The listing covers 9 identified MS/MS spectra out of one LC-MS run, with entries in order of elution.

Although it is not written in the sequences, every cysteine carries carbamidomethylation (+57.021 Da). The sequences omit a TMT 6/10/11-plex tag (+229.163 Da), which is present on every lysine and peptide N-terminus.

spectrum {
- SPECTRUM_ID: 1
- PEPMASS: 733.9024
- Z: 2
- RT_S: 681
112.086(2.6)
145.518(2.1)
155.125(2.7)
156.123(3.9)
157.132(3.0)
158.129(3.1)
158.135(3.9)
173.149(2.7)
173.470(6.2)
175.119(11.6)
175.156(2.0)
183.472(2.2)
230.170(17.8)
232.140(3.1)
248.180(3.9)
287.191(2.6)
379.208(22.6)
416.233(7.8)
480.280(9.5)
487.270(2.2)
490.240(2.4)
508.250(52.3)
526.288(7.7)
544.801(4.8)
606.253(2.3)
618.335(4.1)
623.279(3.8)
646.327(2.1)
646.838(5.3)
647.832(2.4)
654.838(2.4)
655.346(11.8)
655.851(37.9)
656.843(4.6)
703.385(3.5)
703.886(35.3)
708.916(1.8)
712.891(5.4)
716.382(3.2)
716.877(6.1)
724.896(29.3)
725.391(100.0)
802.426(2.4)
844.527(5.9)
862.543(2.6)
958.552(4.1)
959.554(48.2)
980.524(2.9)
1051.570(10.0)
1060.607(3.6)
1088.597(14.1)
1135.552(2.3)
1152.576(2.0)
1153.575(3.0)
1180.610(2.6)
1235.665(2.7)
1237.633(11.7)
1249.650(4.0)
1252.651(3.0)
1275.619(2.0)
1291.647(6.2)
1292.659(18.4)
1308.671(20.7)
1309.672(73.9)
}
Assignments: 175.119 [y1 +R] | 232.140 [y2 +G] | 379.208 [y3 +F] | 508.250 [y4 +E] | 623.279 [y5 +D] | 980.524 [y6 +K] | 1051.570 [y7 +A] | 526.288 [y7²⁺] | 1180.610 [y8 +E] | 287.191 [b1 +G] | 416.233 [b2 +E] | 487.270 [b3 +A] | 844.527 [b4 +K] | 959.554 [b5 +D] | 480.280 [b5²⁺] | 1088.597 [b6 +E] | 544.801 [b6²⁺] | 1235.665 [b7 +F] | 618.335 [b7²⁺] | 490.240 [y4-H2O] | 606.253 [y5-NH3] | 1060.607 [a6] | 724.896 [prec-H2O²⁺] | 725.391 [prec-NH3²⁺] | 112.086 [immonium R-NH3] | 230.170 [whole tag]
Leading candidate: GEAKDEFGR
Match confidence: 99%
Other possibilities: none
PTMs: only the fixed ones | Intensity explained: 55% | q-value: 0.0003 | Observed mass: 1465.790 Da

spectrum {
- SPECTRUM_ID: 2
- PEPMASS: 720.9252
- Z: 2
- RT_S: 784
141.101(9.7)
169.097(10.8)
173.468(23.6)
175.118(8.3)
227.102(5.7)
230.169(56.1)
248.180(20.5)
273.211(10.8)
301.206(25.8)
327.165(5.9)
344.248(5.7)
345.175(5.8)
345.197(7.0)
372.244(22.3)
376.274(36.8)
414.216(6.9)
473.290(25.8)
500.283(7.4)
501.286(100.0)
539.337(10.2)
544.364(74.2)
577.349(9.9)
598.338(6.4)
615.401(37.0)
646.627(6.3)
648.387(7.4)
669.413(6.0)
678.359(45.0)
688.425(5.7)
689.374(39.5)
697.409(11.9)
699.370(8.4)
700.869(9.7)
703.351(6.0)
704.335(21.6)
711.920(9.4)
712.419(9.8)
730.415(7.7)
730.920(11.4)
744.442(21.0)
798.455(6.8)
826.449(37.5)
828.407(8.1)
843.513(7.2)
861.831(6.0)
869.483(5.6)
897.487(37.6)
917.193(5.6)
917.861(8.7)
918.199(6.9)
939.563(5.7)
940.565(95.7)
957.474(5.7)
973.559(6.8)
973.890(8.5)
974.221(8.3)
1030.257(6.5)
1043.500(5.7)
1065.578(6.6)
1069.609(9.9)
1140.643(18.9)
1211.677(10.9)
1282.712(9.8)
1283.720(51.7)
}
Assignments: 376.274 [y1 +K] | 544.364 [y3 +PA] | 615.401 [y4 +A] | 744.442 [y5 +E] | 843.513 [y6 +V] | 940.565 [y7 +P] | 1069.609 [y8 +E] | 1140.643 [y9 +A] | 301.206 [b1 +A] | 372.244 [b2 +A] | 501.286 [b3 +E] | 598.338 [b4 +P] | 697.409 [b5 +V] | 826.449 [b6 +E] | 897.487 [b7 +A] | 1065.578 [b9 +PA] | 273.211 [a1] | 344.248 [a2] | 473.290 [a3] | 669.413 [a5] | 798.455 [a6] | 711.920 [prec-H2O²⁺] | 141.101 [int AP-CO] | 169.097 [int AP] | 227.102 [int EP] | 230.169 [whole tag] | 712.419 [prec-H2O²⁺ isotope]
Leading candidate: AAEPVEAPAK
Match confidence: 99%
Other possibilities: none
PTMs: only the fixed ones | Intensity explained: 62% | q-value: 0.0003 | Observed mass: 1439.836 Da

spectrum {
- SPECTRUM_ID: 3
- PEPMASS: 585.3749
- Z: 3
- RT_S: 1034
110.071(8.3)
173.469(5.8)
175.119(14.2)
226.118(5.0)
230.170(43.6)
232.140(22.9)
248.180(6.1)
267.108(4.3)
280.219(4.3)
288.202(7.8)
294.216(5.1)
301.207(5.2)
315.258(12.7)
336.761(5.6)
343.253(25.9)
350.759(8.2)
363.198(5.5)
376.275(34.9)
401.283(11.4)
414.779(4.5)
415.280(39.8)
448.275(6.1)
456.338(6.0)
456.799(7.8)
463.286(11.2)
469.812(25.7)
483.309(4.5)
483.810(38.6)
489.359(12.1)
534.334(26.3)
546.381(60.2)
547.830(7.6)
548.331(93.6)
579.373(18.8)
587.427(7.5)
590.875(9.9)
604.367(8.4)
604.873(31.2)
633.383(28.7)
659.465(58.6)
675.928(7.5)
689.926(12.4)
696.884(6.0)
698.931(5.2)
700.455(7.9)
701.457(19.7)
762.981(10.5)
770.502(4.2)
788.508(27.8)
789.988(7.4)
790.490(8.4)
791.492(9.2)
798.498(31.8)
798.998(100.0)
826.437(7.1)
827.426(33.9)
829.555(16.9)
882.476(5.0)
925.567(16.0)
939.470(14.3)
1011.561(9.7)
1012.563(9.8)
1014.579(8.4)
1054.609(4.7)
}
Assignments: 376.275 [y1 +K] | 489.359 [y2 +I] | 546.381 [y3 +G] | 659.465 [y4 +L] | 788.508 [y5 +E] | 925.567 [y6 +H] | 463.286 [y6²⁺] | 1054.609 [y7 +E] | 587.427 [b1 +K] | 294.216 [b1²⁺] | 350.759 [b2²⁺ +L] | 829.555 [b3 +E] | 415.280 [b3²⁺] | 483.810 [b4²⁺ +H] | 548.331 [b5²⁺ +E] | 604.873 [b6²⁺ +L] | 633.383 [b7²⁺ +G] | 689.926 [b8²⁺ +I] | 770.502 [y5-H2O] | 579.373 [prec-H2O³⁺] | 267.108 [int EH] | 110.071 [immonium H] | 230.170 [whole tag]
Leading candidate: KLEHELGIK
Match confidence: 99%
Other possibilities: none
PTMs: only the fixed ones | Intensity explained: 52% | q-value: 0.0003 | Observed mass: 1753.103 Da

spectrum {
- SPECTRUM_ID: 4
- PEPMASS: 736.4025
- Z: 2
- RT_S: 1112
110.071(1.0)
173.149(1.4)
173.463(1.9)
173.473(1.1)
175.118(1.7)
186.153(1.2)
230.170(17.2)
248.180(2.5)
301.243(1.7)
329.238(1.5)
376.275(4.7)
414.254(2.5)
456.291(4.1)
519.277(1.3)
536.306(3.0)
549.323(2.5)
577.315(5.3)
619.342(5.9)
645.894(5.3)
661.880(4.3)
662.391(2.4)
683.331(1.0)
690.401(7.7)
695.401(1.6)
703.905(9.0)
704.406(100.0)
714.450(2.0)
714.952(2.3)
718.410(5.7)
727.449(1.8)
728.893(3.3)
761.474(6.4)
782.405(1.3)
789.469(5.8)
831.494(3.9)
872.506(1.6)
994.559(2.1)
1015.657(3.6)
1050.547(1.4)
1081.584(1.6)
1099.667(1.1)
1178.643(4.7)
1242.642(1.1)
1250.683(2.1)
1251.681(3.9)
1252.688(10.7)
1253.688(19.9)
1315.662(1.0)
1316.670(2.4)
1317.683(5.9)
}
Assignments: 376.275 [y1 +K] | 536.306 [y2 +C] | 782.405 [y4 +VM(ox)] | 414.254 [b2 +PS] | 577.315 [b3 +Y] | 690.401 [b4 +I] | 789.469 [b5 +V] | 519.277 [y2-NH3] | 619.342 [y3-CH4SO] | 718.410 [y4-CH4SO] | 831.494 [y5-CH4SO] | 994.559 [y6-CH4SO] | 1081.584 [y7-CH4SO] | 872.506 [b6-CH4SO] | 549.323 [a3] | 761.474 [a5] | 704.406 [prec-CH4SO²⁺] | 230.170 [whole tag]
Leading candidate: PSYIVM(ox)CK
Match confidence: 90%
Other possibilities: none
PTMs: oxidation on M6 | Intensity explained: 62% | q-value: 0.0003 | Observed mass: 1470.790 Da

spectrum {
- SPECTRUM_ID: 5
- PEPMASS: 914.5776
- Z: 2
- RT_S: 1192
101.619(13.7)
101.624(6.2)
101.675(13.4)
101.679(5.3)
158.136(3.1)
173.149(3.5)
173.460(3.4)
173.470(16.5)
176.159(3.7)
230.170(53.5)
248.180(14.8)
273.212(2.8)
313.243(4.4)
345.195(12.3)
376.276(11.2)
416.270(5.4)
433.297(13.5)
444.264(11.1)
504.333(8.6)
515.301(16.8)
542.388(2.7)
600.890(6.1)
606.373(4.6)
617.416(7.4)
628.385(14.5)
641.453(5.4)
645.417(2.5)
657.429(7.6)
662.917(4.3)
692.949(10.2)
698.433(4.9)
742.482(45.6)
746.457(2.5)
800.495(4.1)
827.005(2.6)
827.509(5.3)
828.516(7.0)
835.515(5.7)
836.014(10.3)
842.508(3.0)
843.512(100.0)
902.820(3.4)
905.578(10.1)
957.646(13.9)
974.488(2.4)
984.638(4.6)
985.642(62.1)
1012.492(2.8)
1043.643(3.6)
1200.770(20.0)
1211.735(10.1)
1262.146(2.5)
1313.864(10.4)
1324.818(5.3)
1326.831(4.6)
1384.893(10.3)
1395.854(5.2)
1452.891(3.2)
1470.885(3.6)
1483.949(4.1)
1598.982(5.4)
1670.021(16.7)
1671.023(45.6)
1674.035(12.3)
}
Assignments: 376.276 [y1 +K] | 433.297 [y2 +G] | 504.333 [y3 +A] | 617.416 [y4 +L] | 746.457 [y5 +E] | 843.512 [y6 +P] | 1200.770 [y7 +K] | 600.890 [y7²⁺] | 1313.864 [y8 +L] | 657.429 [y8²⁺] | 1384.893 [y9 +A] | 692.949 [y9²⁺] | 1483.949 [y10 +V] | 742.482 [y10²⁺] | 345.195 [b1 +D] | 444.264 [b2 +V] | 515.301 [b3 +A] | 628.385 [b4 +L] | 985.642 [b5 +K] | 1211.735 [b7 +PE] | 606.373 [b7²⁺] | 1324.818 [b8 +L] | 662.917 [b8²⁺] | 1395.854 [b9 +A] | 698.433 [b9²⁺] | 1452.891 [b10 +G] | 416.270 [a2] | 957.646 [a5] | 905.578 [prec-H2O²⁺] | 542.388 [int ALK] | 641.453 [int VALK] | 230.170 [whole tag]
Leading candidate: DVALKPELAGK
Match confidence: 99%
Other possibilities: none
PTMs: only the fixed ones | Intensity explained: 68% | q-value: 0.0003 | Observed mass: 1827.141 Da

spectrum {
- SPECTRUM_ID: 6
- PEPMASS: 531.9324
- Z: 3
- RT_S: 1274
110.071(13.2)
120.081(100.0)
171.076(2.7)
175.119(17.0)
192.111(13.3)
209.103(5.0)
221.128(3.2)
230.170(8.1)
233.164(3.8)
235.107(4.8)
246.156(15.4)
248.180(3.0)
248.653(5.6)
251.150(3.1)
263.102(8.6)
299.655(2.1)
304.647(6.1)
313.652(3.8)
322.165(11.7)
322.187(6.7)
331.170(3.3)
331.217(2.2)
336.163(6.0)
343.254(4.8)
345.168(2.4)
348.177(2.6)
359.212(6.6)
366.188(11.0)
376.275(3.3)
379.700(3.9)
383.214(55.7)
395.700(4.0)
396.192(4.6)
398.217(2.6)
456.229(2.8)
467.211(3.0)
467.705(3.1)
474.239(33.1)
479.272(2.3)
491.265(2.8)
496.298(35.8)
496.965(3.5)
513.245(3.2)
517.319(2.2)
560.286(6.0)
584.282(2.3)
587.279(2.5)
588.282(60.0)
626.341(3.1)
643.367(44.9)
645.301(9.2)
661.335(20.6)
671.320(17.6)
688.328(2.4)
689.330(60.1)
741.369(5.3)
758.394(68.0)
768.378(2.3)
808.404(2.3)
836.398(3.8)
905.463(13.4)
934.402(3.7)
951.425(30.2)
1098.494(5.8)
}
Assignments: 175.119 [y1 +R] | 246.156 [y2 +A] | 383.214 [y3 +H] | 192.111 [y3²⁺] | 496.298 [y4 +I] | 248.653 [y4²⁺] | 643.367 [y5 +F] | 322.187 [y5²⁺] | 758.394 [y6 +D] | 379.700 [y6²⁺] | 905.463 [y7 +F] | 359.212 [b1 +E] | 474.239 [b2 +D] | 588.282 [b3 +N] | 689.330 [b4 +T] | 836.398 [b5 +F] | 951.425 [b6 +D] | 1098.494 [b7 +F] | 366.188 [y3-NH3] | 479.272 [y4-NH3] | 626.341 [y5-NH3] | 741.369 [y6-NH3] | 456.229 [b2-H2O] | 671.320 [b4-H2O] | 934.402 [b6-NH3] | 331.217 [a1] | 560.286 [a3] | 661.335 [a4] | 808.404 [a5] | 209.103 [int HA] | 235.107 [int FD-CO] | 251.150 [int IH] | 263.102 [int FD] | 398.217 [int FIH] | 513.245 [int DFIH] | 110.071 [immonium H] | 120.081 [immonium F] | 230.170 [whole tag]
Leading candidate: EDNTFDFIHAR
Match confidence: 99%
Other possibilities: none
PTMs: only the fixed ones | Intensity explained: 87% | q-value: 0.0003 | Observed mass: 1592.775 Da

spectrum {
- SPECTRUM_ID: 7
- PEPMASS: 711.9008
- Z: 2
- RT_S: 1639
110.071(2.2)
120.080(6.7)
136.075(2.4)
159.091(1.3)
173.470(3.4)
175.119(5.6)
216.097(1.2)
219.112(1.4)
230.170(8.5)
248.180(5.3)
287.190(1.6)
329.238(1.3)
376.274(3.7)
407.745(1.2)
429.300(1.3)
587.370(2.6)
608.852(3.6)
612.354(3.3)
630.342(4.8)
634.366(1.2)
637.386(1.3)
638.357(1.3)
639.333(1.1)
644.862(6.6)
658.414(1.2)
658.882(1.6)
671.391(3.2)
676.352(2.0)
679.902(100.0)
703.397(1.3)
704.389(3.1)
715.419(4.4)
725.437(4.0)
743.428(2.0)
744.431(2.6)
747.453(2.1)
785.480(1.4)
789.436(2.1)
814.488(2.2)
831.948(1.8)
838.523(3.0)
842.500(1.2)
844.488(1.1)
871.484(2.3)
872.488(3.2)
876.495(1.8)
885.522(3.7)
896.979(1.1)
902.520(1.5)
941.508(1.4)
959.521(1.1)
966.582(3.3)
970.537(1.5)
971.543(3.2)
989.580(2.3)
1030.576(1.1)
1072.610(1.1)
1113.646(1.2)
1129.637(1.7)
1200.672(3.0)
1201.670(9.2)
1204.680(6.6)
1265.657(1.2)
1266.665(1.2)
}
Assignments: 175.119 [y1 +R] | 634.366 [y5] | 747.453 [y6 +I] | 876.495 [y7 +E] | 989.580 [y8 +L] | 287.190 [b1 +G] | 676.352 [b4 +M(ox)LE] | 789.436 [b5 +I] | 902.520 [b6 +I] | 1030.576 [b7 +Q] | 1072.610 [y9-CH4SO] | 612.354 [b4-CH4SO] | 725.437 [b5-CH4SO] | 838.523 [b6-CH4SO] | 966.582 [b7-CH4SO] | 1113.646 [b8-CH4SO] | 679.902 [prec-CH4SO²⁺] | 120.080 [immonium F] | 230.170 [whole tag]
Leading candidate: GM(ox)LEIIQFAR
Match confidence: 90%
Other possibilities: none
PTMs: oxidation on M2 | Intensity explained: 57% | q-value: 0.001 | Observed mass: 1421.787 Da

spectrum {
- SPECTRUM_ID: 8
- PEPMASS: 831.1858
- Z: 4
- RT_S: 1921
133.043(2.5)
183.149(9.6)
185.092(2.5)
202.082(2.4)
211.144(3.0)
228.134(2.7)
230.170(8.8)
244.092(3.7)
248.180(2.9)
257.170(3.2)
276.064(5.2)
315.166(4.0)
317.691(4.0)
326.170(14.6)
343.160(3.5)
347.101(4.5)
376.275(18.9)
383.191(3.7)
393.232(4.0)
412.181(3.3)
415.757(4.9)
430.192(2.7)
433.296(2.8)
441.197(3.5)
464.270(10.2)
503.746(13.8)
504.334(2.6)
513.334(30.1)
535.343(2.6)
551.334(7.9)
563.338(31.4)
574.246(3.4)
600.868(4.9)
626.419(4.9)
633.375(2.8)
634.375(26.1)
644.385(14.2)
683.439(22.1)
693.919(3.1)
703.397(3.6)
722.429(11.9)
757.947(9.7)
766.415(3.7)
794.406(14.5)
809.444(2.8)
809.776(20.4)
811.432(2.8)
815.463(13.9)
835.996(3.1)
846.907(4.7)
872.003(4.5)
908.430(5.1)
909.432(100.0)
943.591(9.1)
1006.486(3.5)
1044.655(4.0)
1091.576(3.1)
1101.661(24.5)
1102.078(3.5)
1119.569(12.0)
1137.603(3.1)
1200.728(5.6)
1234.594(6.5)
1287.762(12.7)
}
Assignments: 376.275 [y1 +K] | 513.334 [y2 +H] | 257.170 [y2²⁺] | 626.419 [y3 +I] | 683.439 [y4 +G] | 415.757 [y5²⁺ +F] | 943.591 [y6 +I] | 1101.661 [y8 +GT] | 551.334 [y8²⁺] | 1200.728 [y9 +V] | 600.868 [y9²⁺] | 1287.762 [y10 +S] | 644.385 [y10²⁺] | 693.919 [y11²⁺ +V] | 722.429 [y12²⁺ +G] | 757.947 [y13²⁺ +A] | 815.463 [y14²⁺ +D] | 872.003 [y15²⁺ +L] | 1102.078 [y20²⁺] | 393.232 [b1 +Y] | 464.270 [b2 +A] | 563.338 [b3 +V] | 634.375 [b4 +A] | 794.406 [b5 +C] | 909.432 [b6 +D] | 1006.486 [b7 +P] | 1119.569 [b8 +I] | 1234.594 [b9 +D] | 535.343 [a3] | 766.415 [a5] | 1091.576 [a8] | 183.149 [int PI-CO] | 202.082 [int SN] | 211.144 [int PI] | 228.134 [int NL] | 244.092 [int DAG] | 276.064 [int CD] | 315.166 [int SNL] | 326.170 [int DPI] | 343.160 [int NLD] | 347.101 [int ACD] | 383.191 [int PIDG] | 430.192 [int SNLD] | 441.197 [int DPID] | 133.043 [immonium C(cam)] | 230.170 [whole tag]
Leading candidate: YAVACDPIDGSSNLDAGVSVGTIFGIHK
Match confidence: 99%
Other possibilities: none
PTMs: only the fixed ones | Intensity explained: 85% | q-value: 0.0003 | Observed mass: 3320.714 Da

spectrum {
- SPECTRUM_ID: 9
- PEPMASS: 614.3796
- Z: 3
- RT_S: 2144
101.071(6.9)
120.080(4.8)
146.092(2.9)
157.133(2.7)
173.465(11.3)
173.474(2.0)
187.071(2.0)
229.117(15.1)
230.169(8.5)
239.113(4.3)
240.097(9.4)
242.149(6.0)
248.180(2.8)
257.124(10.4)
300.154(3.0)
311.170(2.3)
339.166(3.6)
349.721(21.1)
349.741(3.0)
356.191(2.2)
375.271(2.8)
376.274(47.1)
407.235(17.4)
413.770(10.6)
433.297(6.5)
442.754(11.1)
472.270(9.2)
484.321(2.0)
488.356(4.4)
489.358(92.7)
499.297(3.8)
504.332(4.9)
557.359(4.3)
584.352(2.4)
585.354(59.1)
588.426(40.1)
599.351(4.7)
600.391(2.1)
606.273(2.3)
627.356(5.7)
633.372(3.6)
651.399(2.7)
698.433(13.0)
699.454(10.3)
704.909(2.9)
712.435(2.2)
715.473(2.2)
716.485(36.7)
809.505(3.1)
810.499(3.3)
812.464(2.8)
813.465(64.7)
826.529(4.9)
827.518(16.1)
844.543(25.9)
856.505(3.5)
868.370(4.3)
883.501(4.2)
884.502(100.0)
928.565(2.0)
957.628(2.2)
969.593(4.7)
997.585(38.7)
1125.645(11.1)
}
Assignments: 376.274 [y1 +K] | 489.358 [y2 +L] | 588.426 [y3 +V] | 716.485 [y4 +Q] | 844.543 [y5 +Q] | 957.628 [y6 +I] | 472.270 [b4] | 585.354 [b5 +L] | 698.433 [b6 +L] | 813.465 [b7 +D] | 884.502 [b8 +A] | 997.585 [b9 +I] | 1125.645 [b10 +Q] | 699.454 [y4-NH3] | 827.518 [y5-NH3] | 557.359 [a5] | 856.505 [a8] | 969.593 [a9] | 187.071 [int DA] | 229.117 [int LD] | 242.149 [int IQ] | 257.124 [int QQ] | 300.154 [int LDA] | 356.191 [int QQV] | 101.071 [immonium Q] | 230.169 [whole tag]
Leading candidate: GAGGLLDAIQQVLK
Match confidence: 99%
Other possibilities: none
PTMs: only the fixed ones | Intensity explained: 77% | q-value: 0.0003 | Observed mass: 1840.117 Da
Probable second peptide in the scan: TVGLSQLQEVYELMEAGK (4+), giving 433.297 [y2] | 504.332 [y3] | 600.391 [b4] | 633.372 [y4] | 928.565 [b7]

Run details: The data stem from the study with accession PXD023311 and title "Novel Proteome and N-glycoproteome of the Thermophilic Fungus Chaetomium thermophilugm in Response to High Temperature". Organism(s): Thermochaetoides thermophila. Sample conditions: strain: CGMCC 3.17990; material: mycelium; medium: CCM medium; time: 3 days growth; temperature: 30, 50 and 55 °C mixed in one TMT set; fraction: 8. The proteins underwent trypsin digestion. Spectra were acquired by HCD fragmentation; the instrument was Q Exactive Plus.